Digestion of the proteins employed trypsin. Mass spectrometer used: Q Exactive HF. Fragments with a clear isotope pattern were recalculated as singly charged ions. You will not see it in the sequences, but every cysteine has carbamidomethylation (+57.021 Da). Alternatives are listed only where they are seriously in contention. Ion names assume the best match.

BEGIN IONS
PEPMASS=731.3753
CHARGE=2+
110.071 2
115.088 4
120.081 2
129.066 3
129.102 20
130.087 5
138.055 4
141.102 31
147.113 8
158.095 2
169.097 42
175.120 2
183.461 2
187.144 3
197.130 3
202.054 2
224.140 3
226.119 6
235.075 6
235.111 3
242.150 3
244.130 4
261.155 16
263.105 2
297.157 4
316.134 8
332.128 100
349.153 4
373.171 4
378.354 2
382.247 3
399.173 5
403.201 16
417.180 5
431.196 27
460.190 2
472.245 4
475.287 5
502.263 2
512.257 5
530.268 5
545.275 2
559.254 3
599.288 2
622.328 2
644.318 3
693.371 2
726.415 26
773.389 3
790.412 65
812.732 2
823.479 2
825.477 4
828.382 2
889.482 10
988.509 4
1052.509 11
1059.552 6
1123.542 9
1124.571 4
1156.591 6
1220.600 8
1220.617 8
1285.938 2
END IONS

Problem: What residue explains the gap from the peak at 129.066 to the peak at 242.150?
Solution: The residue mass of leucine or isoleucine (L/I) is 113.084, which matches the gap of 113.084.

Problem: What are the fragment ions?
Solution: 147.113 [y1+ +K] | 261.155 [y2+ +N] | 475.287 [y4+ +TI] | 622.328 [y5+ +M[Oxidation]] | 790.412 [y7+ +PA] | 889.482 [y8+ +V] | 1052.509 [y9+ +M[Dioxidation]] | 1123.542 [y10+ +A] | 1220.600 [y11+ +P] | 129.066 [b2+ +AG] | 242.150 [b3+ +L] | 129.102 [y1-H2O+] | 130.087 [y1-NH3+] | 244.130 [y2-NH3+] | 726.415 [y7-CH4SO+] | 773.389 [y7-NH3+] | 825.477 [y8-CH4SO+] | 988.509 [y9-CH4SO+] | 1059.552 [y10-CH4SO+] | 224.140 [b3-H2O+] | 316.134 [int(PAM[Oxidation])] | 332.128 [int(PAM[Dioxidation])] | 417.180 [int(PAM[Oxidation]T)] | 431.196 [int(PAM[Dioxidation]V)] | 530.268 [int(PAM[Oxidation]TI)] | 599.288 [int(PAM[Dioxidation]VPA)]

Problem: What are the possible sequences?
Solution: AGLPAM[Dioxidation]VPAM[Oxidation]TINK
ID confidence: probable, 90%
Other contenders: none found

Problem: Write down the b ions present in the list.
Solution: b2 and b3.

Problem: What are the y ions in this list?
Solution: y1, y2, y4, y5, y7, y8, y9, y10 and y11.

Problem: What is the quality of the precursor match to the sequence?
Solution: The expected m/z is 731.3756, making the error -0.5 ppm.